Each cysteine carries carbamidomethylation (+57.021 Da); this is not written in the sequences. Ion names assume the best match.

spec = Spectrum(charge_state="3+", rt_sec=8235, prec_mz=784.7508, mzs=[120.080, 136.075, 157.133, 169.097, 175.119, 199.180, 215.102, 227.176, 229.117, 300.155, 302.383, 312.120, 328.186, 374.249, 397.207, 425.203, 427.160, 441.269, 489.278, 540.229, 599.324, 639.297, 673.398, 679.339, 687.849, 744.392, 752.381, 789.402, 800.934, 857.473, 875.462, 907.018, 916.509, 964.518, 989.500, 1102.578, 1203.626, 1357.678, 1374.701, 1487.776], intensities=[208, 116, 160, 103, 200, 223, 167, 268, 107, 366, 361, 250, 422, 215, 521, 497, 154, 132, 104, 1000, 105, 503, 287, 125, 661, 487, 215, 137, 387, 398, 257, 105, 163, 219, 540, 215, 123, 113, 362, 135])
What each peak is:
- 175.119: y1 +R
- 374.249: y3 +KA
- 489.278: y4 +D
- 673.398: y6 +LA
- 875.462: y8 +SD
- 989.500: y9 +N
- 1102.578: y10 +L
- 1203.626: y11 +T
- 1374.701: y13 +GN
- 687.849: y13++
- 1487.776: y14 +L
- 744.392: y14++
- 800.934: y15++ +L
- 857.473: y16++ +L
- 907.018: y17++ +V
- 964.518: y18++ +D
- 312.120: b3 +(-17.03)-QEA
- 425.203: b4 +I
- 540.229: b5 +D
- 639.297: b6 +V
- 752.381: b7 +L
- 1357.678: y13-NH3
- 679.339: y13-NH3++
- 397.207: a4
- 199.180: int. LL-CO
- 215.102: int. DV
- 227.176: int. LL
- 229.117: int. ID
- 300.155: int. AID
- 328.186: int. IDV
- 441.269: int. IDVL
Proposed peptide: (-17.03)-QEAIDVLLLGNTLNSDLADKAR
Confidence: secure, 99%
Modifications: cyclisation to pyroglutamate on the N-terminus; Molecular formula: C101H170N28O36; Precursor error: -1.1 ppm; Backbone bonds with an ion: 15 of 21

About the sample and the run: Species in the dataset: Mus musculus and Rattus norvegicus. Proteolysis: trypsin. Frag. method: HCD.